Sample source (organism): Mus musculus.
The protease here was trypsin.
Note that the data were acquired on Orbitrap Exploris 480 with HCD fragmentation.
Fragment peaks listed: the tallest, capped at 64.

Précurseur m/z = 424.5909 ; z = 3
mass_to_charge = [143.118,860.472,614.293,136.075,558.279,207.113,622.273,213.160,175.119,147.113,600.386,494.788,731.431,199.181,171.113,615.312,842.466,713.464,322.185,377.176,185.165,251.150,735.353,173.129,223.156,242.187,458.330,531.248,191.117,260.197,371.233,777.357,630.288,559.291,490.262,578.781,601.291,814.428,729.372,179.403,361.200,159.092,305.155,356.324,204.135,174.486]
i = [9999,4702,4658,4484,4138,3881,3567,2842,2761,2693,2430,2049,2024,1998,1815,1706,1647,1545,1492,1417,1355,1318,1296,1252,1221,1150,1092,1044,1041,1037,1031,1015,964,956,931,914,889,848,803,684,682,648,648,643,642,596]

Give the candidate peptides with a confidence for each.
1. AVLKEGTDVVIK - secure

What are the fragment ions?
ion	m/z
y1	147.11
y2	260.20
y4	458.33
y7	731.43
y8	860.47
y9 2+	494.79
b2	171.11
b8	814.43
y2-H2O	242.19
y8-H2O	842.47
a2	143.12

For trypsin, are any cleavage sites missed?
The missed-cleavage count is 1, with no cut after K4.

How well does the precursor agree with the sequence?
Against the calculated m/z of 424.5905, the error is +1.0 ppm.

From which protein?
Isoleucine--tRNA ligase, mitochondrial (Iars2, Q8BIJ6), residues 434 to 445.